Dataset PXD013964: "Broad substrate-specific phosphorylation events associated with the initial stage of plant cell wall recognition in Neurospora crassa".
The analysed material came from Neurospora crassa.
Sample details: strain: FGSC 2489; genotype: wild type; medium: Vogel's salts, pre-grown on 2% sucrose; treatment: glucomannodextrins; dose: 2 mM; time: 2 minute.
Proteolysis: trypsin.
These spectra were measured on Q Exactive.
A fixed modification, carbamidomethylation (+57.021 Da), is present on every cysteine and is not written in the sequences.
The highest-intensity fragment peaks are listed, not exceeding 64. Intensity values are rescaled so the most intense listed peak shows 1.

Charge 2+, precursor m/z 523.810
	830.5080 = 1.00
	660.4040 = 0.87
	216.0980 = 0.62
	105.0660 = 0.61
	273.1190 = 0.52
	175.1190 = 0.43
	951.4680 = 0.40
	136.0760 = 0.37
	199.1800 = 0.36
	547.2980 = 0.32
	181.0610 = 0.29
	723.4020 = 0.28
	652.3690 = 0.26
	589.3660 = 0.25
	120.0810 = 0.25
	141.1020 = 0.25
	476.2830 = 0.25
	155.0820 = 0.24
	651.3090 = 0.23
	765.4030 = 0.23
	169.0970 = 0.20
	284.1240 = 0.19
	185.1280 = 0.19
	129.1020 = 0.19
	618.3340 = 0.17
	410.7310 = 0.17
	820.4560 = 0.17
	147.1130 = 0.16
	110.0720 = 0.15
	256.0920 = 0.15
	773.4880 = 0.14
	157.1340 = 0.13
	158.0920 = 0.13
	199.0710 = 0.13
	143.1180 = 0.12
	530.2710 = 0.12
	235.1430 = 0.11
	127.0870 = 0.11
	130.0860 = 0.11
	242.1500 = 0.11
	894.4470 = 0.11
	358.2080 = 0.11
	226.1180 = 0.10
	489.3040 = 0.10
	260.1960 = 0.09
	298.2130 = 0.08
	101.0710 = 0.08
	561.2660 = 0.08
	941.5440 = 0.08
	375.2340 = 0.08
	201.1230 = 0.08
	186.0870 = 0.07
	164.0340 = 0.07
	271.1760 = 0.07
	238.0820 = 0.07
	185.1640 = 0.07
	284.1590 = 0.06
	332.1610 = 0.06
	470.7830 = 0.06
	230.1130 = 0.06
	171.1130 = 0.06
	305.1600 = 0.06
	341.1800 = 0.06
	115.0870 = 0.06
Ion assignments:
  147.11 y1
  260.20 y2
  489.30 y4
  652.37 y5
  723.40 y6
  820.46 y7
  410.73 y7²⁺
  129.10 y1-H2O
  130.09 y1-NH3
  199.18 a2
  101.07 immonium Q
  136.08 immonium Y
Best hit: LLPAYTQLK
ID confidence: fairly high, 90%
Alternatives: none
Mods: none; Monoisotopic mass: 1045.6172 Da; Bonds covered: 6 of 8; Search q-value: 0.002; Protein: Pre-mRNA-splicing factor cwc15 (NCU00335, Q7RZM9); Protein positions: 27-35; Species: Neurospora crassa
Likely interfering peptide: SQGIALTSLR (2+), giving y1 175.12, b2 216.10, b3 273.12, y3 375.23, y4 476.28, y5 589.37, y6 660.40, y7 773.49, y8 830.51